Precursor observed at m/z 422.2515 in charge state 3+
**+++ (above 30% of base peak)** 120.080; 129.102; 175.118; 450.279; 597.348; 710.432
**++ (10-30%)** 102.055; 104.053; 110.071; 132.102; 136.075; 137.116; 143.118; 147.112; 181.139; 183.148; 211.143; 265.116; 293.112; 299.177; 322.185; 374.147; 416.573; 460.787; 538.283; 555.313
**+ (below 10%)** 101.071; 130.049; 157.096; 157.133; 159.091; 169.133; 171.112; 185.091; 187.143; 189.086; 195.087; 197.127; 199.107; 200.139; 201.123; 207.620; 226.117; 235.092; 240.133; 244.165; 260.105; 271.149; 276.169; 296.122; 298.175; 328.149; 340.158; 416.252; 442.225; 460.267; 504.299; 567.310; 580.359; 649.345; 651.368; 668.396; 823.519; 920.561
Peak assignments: y(1) = 175.118, y(2) = 322.185, y(3) = 450.279, y(4) = 597.348, y(4)(2+) = 299.177, y(5) = 710.432, y(6) = 823.519, y(7) = 920.561, y(7)(2+) = 460.787, y(8)(2+) = 504.299, b(4) = 442.225, b(5) = 555.313, b(6) = 668.396, b(2)-H2O = 240.133, b(3)-NH3 = 328.149, b(5)-NH3 = 538.283, b(6)-NH3 = 651.368, precursor-H2O(3+) = 416.252, precursor-NH3(3+) = 416.573, internal SP-CO = 157.096, internal PL-CO = 183.148, internal SP = 185.091, internal PL = 211.143, internal FK = 276.169, internal SPL = 298.175, imm(E) = 102.055, imm(F) = 120.080
Best candidate: KESPLLFKFR
Match confidence: 0.99
Mods: none
Intensity explained: 53%
Backbone bonds with an ion: 8 of 9
Source protein: Moesin (MSN, P26038)
Taxon: Homo sapiens
Precursor neutral mass: 1263.733 Da
Stretches of unproven order: K1-E2

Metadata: Origin (species): Homo sapiens. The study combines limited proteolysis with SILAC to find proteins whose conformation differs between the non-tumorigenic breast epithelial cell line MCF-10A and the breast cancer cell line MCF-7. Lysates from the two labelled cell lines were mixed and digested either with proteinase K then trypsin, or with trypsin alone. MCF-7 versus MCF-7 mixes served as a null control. Recorded for this sample: material: cell lysate; method: SILAC, Q Exactive; silac pair: MCF-10A vs MCF-7. Digestion protease: trypsin. The technique used to fragment the peptides was HCD.